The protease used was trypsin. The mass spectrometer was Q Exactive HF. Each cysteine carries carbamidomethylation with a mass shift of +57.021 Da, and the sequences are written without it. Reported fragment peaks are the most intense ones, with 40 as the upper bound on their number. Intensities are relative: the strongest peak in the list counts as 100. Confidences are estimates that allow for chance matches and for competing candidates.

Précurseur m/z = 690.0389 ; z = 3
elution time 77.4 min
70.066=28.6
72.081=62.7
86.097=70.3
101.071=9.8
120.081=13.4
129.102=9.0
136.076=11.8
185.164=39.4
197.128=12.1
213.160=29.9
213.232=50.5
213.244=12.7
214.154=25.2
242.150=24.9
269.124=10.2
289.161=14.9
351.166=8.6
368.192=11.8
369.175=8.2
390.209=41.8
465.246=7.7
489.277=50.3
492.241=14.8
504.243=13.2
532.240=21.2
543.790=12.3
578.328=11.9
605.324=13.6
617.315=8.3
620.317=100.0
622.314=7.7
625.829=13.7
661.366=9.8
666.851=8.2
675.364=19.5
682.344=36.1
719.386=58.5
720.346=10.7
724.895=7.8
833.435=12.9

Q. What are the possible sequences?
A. IVDHIKFEPGNVVMVTGGR [0.99]

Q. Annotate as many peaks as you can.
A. 70.066: immonium P | 72.081: immonium V | 86.097: immonium L/I | 120.081: immonium F | 185.164: a(2)+ | 213.160: b(2)+ | 269.124: internal PGN | 289.161: y(3)+ | 368.192: internal PGNV | 390.209: y(4)+ | 465.246: b(4)+ | 489.277: y(5)+ | 543.790: y(11)++ | 578.328: b(5)+ | 617.315: b(11)-NH3++ | 620.317: y(6)+ | 625.829: b(11)++ | 666.851: b(12)-NH3++ | 675.364: b(12)++ | 719.386: y(7)+ | 724.895: b(13)++

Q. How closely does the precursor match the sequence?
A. The calculated m/z comes out at 690.0385, for an error of +0.6 ppm.

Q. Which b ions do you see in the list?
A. b2, b4, b5, b11, b12 and b13.

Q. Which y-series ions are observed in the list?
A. y3, y4, y5, y6, y7 and y11.